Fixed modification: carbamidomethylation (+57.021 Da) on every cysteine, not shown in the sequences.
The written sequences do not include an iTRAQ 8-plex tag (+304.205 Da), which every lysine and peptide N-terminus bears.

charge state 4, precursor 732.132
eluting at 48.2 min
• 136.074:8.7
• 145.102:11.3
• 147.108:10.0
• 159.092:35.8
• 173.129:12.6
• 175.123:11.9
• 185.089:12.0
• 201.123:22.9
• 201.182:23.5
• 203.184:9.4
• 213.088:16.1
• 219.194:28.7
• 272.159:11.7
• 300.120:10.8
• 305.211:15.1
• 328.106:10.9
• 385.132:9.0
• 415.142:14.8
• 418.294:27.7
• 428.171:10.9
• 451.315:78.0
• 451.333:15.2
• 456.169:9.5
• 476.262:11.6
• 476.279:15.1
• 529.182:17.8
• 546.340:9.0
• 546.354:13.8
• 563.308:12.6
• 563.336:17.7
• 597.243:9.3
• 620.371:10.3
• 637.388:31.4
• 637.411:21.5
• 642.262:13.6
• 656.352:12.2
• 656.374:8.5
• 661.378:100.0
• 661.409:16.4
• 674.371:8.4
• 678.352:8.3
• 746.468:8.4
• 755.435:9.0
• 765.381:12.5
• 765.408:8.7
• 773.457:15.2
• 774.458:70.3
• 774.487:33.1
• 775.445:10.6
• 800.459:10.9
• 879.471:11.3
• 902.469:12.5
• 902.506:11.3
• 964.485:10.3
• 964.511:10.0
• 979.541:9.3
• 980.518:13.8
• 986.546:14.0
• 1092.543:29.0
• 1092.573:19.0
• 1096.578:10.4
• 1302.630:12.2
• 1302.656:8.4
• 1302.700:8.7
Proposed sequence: LQDLPDSDNISIAFPDDGAWK (prob. 90%)
PTMs: only the fixed ones; Chemical formula: C117[13C]14H201N31[15N]2O42; Calculated mass: 2924.5017 Da; Cleavages seen: 9 of 20; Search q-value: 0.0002; Residues whose order the peaks leave open: P5-D6, S7-N9, I10-F14, P15-A19
Peaks accounted for:
661.378 b3
451.315 y1
774.458 b4
159.092 immonium W
637.388 y2
418.294 b1
1092.573 y7
305.211 whole tag
415.142 internal-PDSD
986.546 b6
546.354 b2
272.159 internal-SIA
620.371 y2-NH3
456.169 internal-PDDGA
385.132 internal-PDDG
1302.656 b9
746.468 a4

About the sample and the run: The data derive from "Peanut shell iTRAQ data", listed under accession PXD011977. The sample analysed here came from Arachis hypogaea. Recorded for this sample: run type: fraction series; material: shell; extract: high-pH reversed-phase peptide fraction; itraq channels: mixed treatment conditions. Digested with trypsin. Which instrument? TripleTOF 5600.